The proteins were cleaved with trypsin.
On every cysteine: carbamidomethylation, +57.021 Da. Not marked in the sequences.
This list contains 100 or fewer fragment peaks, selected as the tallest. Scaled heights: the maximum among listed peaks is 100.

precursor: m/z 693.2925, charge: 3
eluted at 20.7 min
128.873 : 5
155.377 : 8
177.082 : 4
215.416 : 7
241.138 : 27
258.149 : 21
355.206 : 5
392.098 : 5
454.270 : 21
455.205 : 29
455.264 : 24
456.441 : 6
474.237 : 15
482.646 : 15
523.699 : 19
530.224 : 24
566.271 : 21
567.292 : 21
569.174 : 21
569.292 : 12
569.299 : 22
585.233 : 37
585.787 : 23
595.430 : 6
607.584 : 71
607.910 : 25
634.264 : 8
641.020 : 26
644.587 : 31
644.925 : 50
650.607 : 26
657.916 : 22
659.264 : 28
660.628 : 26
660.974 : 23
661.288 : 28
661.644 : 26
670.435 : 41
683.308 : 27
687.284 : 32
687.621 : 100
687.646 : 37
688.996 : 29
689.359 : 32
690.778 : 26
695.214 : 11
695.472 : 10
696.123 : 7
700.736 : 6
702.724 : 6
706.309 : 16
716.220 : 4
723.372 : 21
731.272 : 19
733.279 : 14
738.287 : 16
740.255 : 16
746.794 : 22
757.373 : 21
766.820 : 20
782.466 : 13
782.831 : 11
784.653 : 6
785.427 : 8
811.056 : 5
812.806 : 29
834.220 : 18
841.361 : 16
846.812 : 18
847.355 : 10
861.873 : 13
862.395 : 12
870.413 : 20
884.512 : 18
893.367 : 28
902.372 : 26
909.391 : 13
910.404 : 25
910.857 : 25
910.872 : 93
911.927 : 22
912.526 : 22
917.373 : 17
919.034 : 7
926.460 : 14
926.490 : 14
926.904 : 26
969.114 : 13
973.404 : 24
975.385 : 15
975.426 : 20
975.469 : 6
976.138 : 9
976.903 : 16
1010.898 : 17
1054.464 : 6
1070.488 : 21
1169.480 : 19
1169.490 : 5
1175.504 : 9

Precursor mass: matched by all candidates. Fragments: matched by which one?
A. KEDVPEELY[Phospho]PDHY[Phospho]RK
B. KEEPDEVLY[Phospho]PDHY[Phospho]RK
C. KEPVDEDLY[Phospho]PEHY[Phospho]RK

C, that is, KEPVDEDLY[Phospho]PEHY[Phospho]RK.

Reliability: 99%
Peak annotations:
- y4, 683.31
- y6, 909.39
- y6 2+, 455.21
- y9 2+, 690.78
- y11 2+, 812.81
- y13 2+, 910.87
- y13 3+, 607.58
- y14 2+, 975.39
- b2, 258.15
- b4, 454.27
- b5, 569.29
- b8, 926.46
- b9, 1169.48
- b9 2+, 585.23
- b12 2+, 766.82
- y10-NH3 2+, 746.79
- y13-NH3 2+, 902.37
- precursor-H3PO4 3+, 660.63
- precursor-H2O 3+, 687.28
- precursor-NH3 3+, 687.62